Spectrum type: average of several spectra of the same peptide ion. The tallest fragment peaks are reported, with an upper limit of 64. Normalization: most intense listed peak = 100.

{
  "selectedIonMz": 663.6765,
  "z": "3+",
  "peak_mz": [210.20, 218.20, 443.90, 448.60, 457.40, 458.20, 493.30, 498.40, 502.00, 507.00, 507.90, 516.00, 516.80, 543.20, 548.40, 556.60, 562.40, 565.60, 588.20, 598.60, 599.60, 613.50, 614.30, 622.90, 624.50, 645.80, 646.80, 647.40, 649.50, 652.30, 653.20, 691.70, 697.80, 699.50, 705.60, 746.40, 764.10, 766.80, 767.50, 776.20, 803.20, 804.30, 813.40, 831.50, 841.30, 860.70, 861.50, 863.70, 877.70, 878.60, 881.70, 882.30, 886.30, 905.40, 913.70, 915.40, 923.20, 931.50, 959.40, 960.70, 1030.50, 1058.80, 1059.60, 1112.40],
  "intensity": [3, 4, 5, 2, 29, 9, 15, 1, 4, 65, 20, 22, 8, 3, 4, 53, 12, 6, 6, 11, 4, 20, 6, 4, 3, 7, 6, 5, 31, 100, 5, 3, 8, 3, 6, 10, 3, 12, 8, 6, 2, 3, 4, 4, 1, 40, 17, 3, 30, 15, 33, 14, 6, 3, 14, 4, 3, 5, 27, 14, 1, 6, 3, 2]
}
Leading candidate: QVTQHAEHVVNALNTEAK
Assignment confidence: 0.99
Mods: none
Theoretical neutral mass: 1988.0076 Da
Intensity explained: 51%
Bond coverage: 9 of 17
Organism: Escherichia coli
What each peak is:
mz,ion
210.20,b2-H2O
218.20,y2
457.40,b4
458.20,b4 isotope
507.00,b9-H2O++
516.00,b9++
556.60,b10-H2O++
562.40,y5
565.60,b10++
598.60,y11++
613.50,b11-H2O++
647.40,b6-H2O
746.40,y7
766.80,y14++
860.70,y8
877.70,b16-H2O++
881.70,y16++
931.50,b8
959.40,y9
1030.50,b9
1058.80,y10

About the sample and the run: Sample origin: Escherichia coli. Fragmentation was done with CID. Low-resolution MS/MS; allow 0.5 m/z on fragment masses.